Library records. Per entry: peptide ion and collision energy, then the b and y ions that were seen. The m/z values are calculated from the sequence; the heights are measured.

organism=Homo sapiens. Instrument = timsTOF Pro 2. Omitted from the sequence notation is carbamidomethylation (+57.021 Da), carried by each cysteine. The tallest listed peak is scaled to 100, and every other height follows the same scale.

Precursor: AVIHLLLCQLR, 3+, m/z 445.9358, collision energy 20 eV
288.650 23 y_4++
324.216 31 b_6++
345.192 24 y_5++
416.262 33 y_3+
421.256 32 b_4+
460.773 20 b_8++
526.805 29 y_8++
534.340 22 b_5+
576.292 47 y_4+
583.347 100 y_9++
632.882 31 y_10++
647.424 32 b_6+
689.376 39 y_5+
760.508 26 b_7+
802.460 26 y_6+
915.544 21 y_7+

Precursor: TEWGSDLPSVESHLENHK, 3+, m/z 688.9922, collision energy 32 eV
231.098 100 b_2+
527.257 37 y_4+
638.818 69 y_11++
640.341 77 y_5+
676.257 17 b_6+
695.360 50 y_12++
824.900 64 y_15++
864.432 60 y_7+
917.940 76 y_16++
993.475 28 y_8+
1276.628 26 y_11+

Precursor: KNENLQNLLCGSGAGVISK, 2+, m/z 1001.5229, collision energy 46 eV
599.315 100 b_5+
727.373 13 b_6+
775.431 37 y_9+
841.416 39 b_7+
935.461 40 y_10+
1048.546 27 y_11+
1428.690 27 b_13+

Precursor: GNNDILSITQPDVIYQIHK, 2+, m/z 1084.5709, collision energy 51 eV
397.256 72 y_3+
401.142 100 b_4+
514.226 93 b_5+
627.310 54 b_6+
688.378 63 y_5+
714.342 68 b_7+
801.462 45 y_6+
827.426 41 b_8+
928.473 60 b_9+
1112.610 71 y_9+
1341.716 28 y_11+
1654.916 34 y_14+

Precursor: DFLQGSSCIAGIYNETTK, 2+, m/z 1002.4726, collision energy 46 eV
263.103 71 b_2+
376.187 100 b_3+
478.251 36 y_4+
504.245 53 b_4+
561.267 64 b_5+
592.294 98 y_5+
648.299 35 b_6+
755.357 50 y_6+
868.441 62 y_7+
925.463 31 y_8+
996.500 19 y_9+
1109.584 28 y_10+
1249.588 31 b_12+
1269.614 29 y_11+
1356.646 28 y_12+
1443.678 20 y_13+
1628.758 45 y_15+

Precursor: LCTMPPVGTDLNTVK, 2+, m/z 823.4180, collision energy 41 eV
347.229 35 y_3+
375.170 5 b_3+
574.356 26 y_5+
603.263 96 b_5+
790.430 51 y_7+
799.384 39 b_7+
847.452 46 y_8+
1043.573 71 y_10+
1140.626 100 y_11+
1372.714 35 y_13+

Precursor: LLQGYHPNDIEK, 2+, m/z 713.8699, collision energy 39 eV
355.234 43 b_3+
575.319 41 b_5+
618.309 48 y_5+
712.378 24 b_6+
715.362 100 y_6+
809.430 27 b_7+
852.421 26 y_7+
1015.484 45 y_8+
1038.500 11 b_9+
1072.506 35 y_9+
1151.584 46 b_10+
1200.564 30 y_10+
1280.627 8 b_11+

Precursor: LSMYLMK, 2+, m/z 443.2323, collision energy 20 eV
278.153 32 y_2+
391.237 15 y_3+
495.227 38 b_4+
554.301 46 y_4+
685.341 81 y_5+
739.352 27 b_6+
772.373 100 y_6+

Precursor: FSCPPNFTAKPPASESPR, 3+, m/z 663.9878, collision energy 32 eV
359.204 25 y_3+
372.188 36 y_7++
420.714 59 y_8++
484.762 35 y_9++
488.246 100 y_4+
492.191 29 b_4+
520.280 47 y_10++
644.338 33 y_12++
646.315 45 y_6+
701.360 40 y_13++
743.368 26 y_7+
749.886 27 y_14++
798.412 62 y_15++
840.421 17 y_8+
878.428 42 y_16++
921.944 42 y_17++
1022.440 14 b_9+
1039.553 15 y_10+
1150.535 21 b_10+
1287.669 24 y_12+

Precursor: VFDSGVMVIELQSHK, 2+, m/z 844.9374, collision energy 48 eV
284.172 59 y_2+
362.171 83 b_3+
499.262 100 y_4+
605.293 77 b_6+
612.346 33 y_5+
736.333 38 b_7+
741.389 50 y_6+
854.473 82 y_7+
953.541 40 y_8+
1084.582 57 y_9+
1183.650 35 y_10+
1240.672 54 y_11+

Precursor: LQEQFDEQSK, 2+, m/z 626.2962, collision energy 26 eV
362.203 100 y_3+
371.193 70 b_3+
491.246 68 y_4+
753.341 74 y_6+
881.400 47 y_7+
1010.443 44 y_8+

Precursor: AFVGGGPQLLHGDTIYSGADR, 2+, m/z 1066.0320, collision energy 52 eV
489.246 72 b_6+
781.384 100 y_7+
1054.480 53 y_10+
1077.584 19 b_11+
1191.539 17 y_11+
1304.623 30 y_12+